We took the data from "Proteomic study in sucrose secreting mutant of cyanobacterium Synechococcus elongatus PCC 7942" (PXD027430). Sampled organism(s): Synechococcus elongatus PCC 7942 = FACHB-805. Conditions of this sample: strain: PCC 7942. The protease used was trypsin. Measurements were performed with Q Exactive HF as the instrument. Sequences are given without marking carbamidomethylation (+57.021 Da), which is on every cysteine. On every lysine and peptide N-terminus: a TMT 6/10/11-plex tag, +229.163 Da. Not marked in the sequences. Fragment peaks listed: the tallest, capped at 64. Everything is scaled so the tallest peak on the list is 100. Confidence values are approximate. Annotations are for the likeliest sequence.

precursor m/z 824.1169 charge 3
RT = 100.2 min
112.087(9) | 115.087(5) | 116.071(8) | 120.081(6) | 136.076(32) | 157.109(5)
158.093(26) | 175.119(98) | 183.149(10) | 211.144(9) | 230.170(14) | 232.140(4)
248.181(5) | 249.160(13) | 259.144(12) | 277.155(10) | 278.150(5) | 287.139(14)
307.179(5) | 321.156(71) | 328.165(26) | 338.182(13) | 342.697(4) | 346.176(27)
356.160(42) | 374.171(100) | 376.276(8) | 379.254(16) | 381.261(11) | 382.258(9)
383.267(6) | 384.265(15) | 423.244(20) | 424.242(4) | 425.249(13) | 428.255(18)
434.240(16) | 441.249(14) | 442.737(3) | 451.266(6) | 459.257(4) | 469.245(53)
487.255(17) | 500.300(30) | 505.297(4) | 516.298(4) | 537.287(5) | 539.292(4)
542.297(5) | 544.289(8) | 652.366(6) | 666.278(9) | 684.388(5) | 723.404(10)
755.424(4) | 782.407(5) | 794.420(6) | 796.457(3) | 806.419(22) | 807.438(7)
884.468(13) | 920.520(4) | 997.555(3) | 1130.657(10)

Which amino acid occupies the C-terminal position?
R (arginine).

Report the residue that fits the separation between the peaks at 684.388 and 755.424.
Measured gap 71.036 versus residue mass 71.037: a match to alanine (A).

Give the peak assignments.
175.119 is y1+ | 232.140 is y2+ | 807.438 is y7+ | 920.520 is y8+ | 1130.657 is y10+ | 516.298 is b3+ | 684.388 is b5+ | 755.424 is b6+ | 884.468 is b7+ | 997.555 is b8+ | 157.109 is y1-H2O+ | 158.093 is y1-NH3+ | 112.087 is imm R-NH3 | 136.076 is imm Y | 230.170 is whole tag

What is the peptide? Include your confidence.
QTGPAAELLDDPLLGELYLGR (confident)

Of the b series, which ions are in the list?
b3, b5, b6, b7 and b8.